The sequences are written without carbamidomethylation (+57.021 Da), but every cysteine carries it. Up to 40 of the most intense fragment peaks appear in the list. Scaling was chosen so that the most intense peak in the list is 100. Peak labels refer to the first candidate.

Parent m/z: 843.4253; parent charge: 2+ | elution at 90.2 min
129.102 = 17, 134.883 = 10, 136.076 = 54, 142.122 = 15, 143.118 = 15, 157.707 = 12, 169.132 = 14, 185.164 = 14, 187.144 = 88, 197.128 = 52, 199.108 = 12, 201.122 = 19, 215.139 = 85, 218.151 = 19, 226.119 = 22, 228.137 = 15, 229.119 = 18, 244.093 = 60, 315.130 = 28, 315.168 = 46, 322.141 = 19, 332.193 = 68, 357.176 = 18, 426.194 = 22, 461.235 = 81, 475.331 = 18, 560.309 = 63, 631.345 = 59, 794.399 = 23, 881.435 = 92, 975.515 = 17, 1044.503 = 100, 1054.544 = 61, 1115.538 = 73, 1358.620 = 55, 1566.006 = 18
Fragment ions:
mz,ion
218.151,y2
332.193,y3
461.235,y4
560.309,y5
631.345,y6
794.399,y7
881.435,y8
1044.503,y9
1115.538,y10
1358.620,y12
215.139,b2
129.102,y1-H2O
201.122,y2-NH3
315.168,y3-NH3
197.128,b2-H2O
187.144,a2
229.119,LD internal
244.093,DQ internal
315.130,DQA internal
322.141,AYS internal
357.176,LDQ internal
136.076,imm Y
Leading candidate: LTLDQAYSYAVENAK (prob. 99%)
Modified residues: none
Monoisotopic mass: 1684.8308 Da
Explained intensity: 81%
Bonds covered: 11 of 14
Source protein: Tryptophan--tRNA ligase, cytoplasmic (WARS1, P23381)
Organism: Homo sapiens
Observed mass: 1684.836 Da

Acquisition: Derived from Homo sapiens. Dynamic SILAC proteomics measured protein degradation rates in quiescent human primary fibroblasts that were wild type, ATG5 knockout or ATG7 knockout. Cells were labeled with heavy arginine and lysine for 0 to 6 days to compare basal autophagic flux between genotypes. Sample conditions: strain: HCA2-hTert; material: primary fibroblasts; genotype: ATG5 knockout; treatment: heavy SILAC labeling (13C6 Arg, 13C6 Lys); time: 2 days of labeling; medium: SILAC MEM with 15% dialyzed FBS; setting: confluent quiescent culture. Fragmentation was carried out by HCD.